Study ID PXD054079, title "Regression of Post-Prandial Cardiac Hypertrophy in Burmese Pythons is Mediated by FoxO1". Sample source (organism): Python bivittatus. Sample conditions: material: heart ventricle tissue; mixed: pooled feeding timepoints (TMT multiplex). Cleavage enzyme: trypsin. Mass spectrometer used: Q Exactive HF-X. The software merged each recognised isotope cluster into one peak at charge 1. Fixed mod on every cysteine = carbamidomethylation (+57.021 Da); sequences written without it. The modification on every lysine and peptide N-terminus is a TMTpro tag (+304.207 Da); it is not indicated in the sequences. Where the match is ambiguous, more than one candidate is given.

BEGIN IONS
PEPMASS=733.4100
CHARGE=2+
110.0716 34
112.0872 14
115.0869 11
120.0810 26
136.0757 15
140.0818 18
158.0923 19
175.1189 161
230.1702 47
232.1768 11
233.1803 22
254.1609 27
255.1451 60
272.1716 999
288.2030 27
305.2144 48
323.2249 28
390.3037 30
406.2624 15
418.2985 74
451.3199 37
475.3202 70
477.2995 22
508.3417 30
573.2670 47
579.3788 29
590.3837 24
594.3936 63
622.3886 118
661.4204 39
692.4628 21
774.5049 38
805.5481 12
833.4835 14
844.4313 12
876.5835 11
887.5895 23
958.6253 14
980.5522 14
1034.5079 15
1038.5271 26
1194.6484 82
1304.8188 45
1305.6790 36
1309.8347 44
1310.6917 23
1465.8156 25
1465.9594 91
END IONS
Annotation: y1 (175.12), y2 (272.17), y8 (844.43), b1 (418.30), b2 (475.32), b3 (622.39), b6 (833.48), b7 (980.55), b9 (1194.65), y1-NH3 (158.09), y2-H2O (254.16), y2-NH3 (255.15), a1 (390.30), a3 (594.39), precursor (1465.82), PGGFVD internal (573.27), R-NH3 immonium (112.09), F immonium (120.08), cleaved tag (305.21)
Likeliest peptide: LGFPGGFVDPR (99%)
Modifications: only the fixed ones
Molecular formula: C63[13C]7H105N15[15N]2O17
Calculated mass: 1464.8050 Da
Precursor error: +0.3 ppm
Explained intensity: 70%
Source protein: U8 snoRNA-decapping enzyme (NUDT16, A0A9F2NGC5)
Taxon: Python bivittatus
Order taken from the database: P4-G6, V8-D9